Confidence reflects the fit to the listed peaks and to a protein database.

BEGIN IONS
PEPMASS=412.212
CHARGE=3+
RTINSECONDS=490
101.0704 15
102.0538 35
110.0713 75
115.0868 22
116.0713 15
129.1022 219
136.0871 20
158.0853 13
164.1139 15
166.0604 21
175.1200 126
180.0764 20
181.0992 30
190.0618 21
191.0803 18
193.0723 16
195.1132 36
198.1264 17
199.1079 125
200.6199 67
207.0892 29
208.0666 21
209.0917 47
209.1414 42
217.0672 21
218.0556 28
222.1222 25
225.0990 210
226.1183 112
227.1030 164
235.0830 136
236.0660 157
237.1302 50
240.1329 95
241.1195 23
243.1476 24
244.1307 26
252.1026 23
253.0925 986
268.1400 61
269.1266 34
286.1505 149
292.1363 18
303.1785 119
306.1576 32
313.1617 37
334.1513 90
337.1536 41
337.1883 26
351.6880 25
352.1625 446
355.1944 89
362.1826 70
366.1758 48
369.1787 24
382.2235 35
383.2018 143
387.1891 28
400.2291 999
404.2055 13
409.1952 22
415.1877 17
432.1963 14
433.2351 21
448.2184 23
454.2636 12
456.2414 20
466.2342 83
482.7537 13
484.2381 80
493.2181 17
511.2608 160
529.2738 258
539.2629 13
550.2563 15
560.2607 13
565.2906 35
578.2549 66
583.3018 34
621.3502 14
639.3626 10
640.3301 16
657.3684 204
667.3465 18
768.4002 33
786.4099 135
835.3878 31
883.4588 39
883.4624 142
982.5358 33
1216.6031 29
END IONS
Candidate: DHVPEKEPQR
Match confidence: 0.99
Mods: none | Bond coverage: 8 of 9 | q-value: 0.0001 | Protein: Semen coagulum protein (SVP200, A0A7M1IL81) | Protein positions: 885-894 | Precursor neutral mass: 1233.614 Da | Order taken from the database: D1-H2
Marked peaks:
- immonium Q, 101.0704
- immonium E, 102.0538
- immonium H, 110.0713
- y1, 175.1200
- int. PE-CO, 199.1079
- y3(2+), 200.6199
- int. PE-H2O, 209.0917
- a2, 225.0990
- int. PQ, 226.1183
- int. PE, 227.1030
- b2-H2O, 235.0830
- b2, 253.0925
- y2-NH3, 286.1505
- y2, 303.1785
- b3-H2O, 334.1513
- b3, 352.1625
- int. EKE-H2O, 369.1787
- y3-NH3, 383.2018
- int. EKE, 387.1891
- y3, 400.2291
- b7-H2O(2+), 409.1952
- y7-H2O(2+), 433.2351
- int. VPEK, 454.2636
- int. PEKE, 484.2381
- y4-H2O, 511.2608
- y4, 529.2738
- b5, 578.2549
- y5-H2O, 639.3626
- y5-NH3, 640.3301
- y5, 657.3684
- y6-H2O, 768.4002
- y6, 786.4099
- b7, 835.3878
- y7, 883.4624
- y8, 982.5358

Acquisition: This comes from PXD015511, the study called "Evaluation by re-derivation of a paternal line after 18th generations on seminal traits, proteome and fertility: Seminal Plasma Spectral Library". The material is from Oryctolagus cuniculus. Experimental condition: strain: paternal line R; material: seminal plasma; extract: 1D SDS-PAGE gel slices, in-gel trypsin digest. Digestion: trypsin. The experiment used TripleTOF 5600 as its mass spectrometer.